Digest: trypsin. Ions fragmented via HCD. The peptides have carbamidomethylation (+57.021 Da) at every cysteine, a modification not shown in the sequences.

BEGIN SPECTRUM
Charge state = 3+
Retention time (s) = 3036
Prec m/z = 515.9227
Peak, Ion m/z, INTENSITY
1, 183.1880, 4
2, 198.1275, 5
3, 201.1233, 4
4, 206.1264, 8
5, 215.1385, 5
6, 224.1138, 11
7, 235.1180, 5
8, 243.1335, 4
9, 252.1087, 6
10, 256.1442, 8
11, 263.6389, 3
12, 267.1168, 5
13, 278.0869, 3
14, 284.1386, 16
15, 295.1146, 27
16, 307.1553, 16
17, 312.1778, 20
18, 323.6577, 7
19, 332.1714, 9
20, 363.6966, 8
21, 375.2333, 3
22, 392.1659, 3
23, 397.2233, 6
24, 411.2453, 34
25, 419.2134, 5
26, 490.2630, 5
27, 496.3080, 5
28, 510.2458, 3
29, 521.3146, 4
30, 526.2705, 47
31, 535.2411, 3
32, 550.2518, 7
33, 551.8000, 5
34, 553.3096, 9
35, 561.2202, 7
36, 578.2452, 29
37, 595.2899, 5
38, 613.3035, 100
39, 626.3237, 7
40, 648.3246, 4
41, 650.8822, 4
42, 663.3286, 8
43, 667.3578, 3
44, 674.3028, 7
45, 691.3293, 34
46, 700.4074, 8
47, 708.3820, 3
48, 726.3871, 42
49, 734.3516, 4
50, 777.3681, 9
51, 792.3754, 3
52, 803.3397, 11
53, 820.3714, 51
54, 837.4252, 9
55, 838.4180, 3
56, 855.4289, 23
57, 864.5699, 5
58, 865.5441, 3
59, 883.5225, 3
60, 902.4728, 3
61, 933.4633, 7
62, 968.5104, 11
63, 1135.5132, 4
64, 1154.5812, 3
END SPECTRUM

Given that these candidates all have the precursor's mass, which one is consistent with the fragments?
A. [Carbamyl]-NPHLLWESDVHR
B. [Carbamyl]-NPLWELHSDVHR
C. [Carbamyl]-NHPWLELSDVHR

The peptide is [Carbamyl]-NHPWLELSDVHR (C). A count of matched b and y ions gives 11 for A, 9 for B and 20 for C.

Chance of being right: 0.99
Fragment annotation: 312.18 is y2, 411.25 is y3, 206.13 is y3(2+), 526.27 is y4, 263.64 is y4(2+), 613.30 is y5, 307.16 is y5(2+), 726.39 is y6, 363.70 is y6(2+), 855.43 is y7, 968.51 is y8, 1154.58 is y9, 626.32 is y10(2+), 295.11 is b2, 392.17 is b3, 578.25 is b4, 691.33 is b5, 820.37 is b6, 933.46 is b7, 1135.51 is b9, 595.29 is y5-18, 708.38 is y6-18, 837.43 is y7-18, 419.21 is y7-18(2+), 278.09 is b2-17, 561.22 is b4-17, 674.30 is b5-17, 803.34 is b6-17, 267.12 is a2, 550.25 is a4, 792.38 is a6, 510.25 is p-17(3+), 201.12 is int(LS), 215.14 is int(LE-28), 235.12 is int(HP), 243.13 is int(LE), 256.14 is int(PW-28), 284.14 is int(PW), 397.22 is int(PWL)